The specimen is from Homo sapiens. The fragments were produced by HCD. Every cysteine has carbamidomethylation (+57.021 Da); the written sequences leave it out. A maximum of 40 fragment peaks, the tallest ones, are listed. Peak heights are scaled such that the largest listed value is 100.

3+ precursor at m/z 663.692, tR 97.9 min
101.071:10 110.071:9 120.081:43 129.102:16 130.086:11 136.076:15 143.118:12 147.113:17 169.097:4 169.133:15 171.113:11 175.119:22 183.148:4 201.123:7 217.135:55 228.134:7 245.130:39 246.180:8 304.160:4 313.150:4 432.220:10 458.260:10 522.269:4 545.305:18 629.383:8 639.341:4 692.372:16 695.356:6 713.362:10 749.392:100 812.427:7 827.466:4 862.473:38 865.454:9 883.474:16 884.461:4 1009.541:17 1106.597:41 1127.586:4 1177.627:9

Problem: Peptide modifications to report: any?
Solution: No.

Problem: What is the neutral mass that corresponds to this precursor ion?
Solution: That works out to 1988.054 Da: (m/z − 1.00728) × 3.

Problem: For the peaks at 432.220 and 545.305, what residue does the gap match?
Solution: The gap amounts to 113.085; the matching residue is leucine or isoleucine (L/I) at residue mass 113.084.

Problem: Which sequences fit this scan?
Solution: IMVGPGTGVAPFIGFIQER
Confidence in the match: 99%

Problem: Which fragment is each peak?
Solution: y6 = 749.392; a2 = 217.135; F immonium = 120.081; y9 = 1106.597; b2 = 245.130; y7 = 862.473; y1 = 175.119; y4 = 545.305; y8 = 1009.541; y5 = 692.372; b10 = 883.474; int. VA-CO = 143.118; int. VA = 171.113; y3 = 432.220; Q immonium = 101.071; b8 = 713.362; b10-H2O = 865.454; y10 = 1177.627; b9 = 812.427; int. GVA = 228.134; b8-H2O = 695.356; y2 = 304.160; int. AP = 169.097; int. GPGT = 313.150; b12 = 1127.586

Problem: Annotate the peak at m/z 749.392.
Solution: Assignment for m/z 749.392: y6, i.e. the last 6 residues (GFIQER), charge 1+.

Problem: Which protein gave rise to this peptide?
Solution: NADPH--cytochrome P450 reductase (POR, P16435), residues 529 to 547.

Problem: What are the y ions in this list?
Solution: y1, y2, y3, y4, y5, y6, y7, y8, y9 and y10.

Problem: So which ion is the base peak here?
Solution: The ion at m/z 749.392 is y6, corresponding to the last 6 residues (GFIQER), charge 1+.